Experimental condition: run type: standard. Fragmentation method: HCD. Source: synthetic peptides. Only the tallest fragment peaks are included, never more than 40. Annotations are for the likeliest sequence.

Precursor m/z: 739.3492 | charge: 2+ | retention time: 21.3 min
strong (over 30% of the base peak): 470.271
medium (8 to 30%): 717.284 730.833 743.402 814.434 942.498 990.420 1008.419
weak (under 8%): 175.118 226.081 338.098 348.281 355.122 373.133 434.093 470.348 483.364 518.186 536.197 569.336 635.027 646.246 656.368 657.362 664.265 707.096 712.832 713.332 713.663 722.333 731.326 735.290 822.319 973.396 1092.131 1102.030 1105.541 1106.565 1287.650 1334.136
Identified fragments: y1 175.118, y4 470.271, y5 569.336, y6 656.368, y7 743.402, y8 814.434, y9 942.498, y10 1105.541, b3 373.133, b4 536.197, b5 664.265, b6 735.290, b7 822.319, b9 1008.419, b2-H2O 226.081, b3-H2O 355.122, b4-H2O 518.186, b5-H2O 646.246, b6-H2O 717.284, b9-H2O 990.420, p-NH3^2+ 730.833
Interpretation: ENEYQASSVPPTR - 0.99
Modified residues: none
Elemental formula: C62H96N18O24
Mass error: -0.4 ppm
Residues the ladder does not order: E1-E3, P10-T12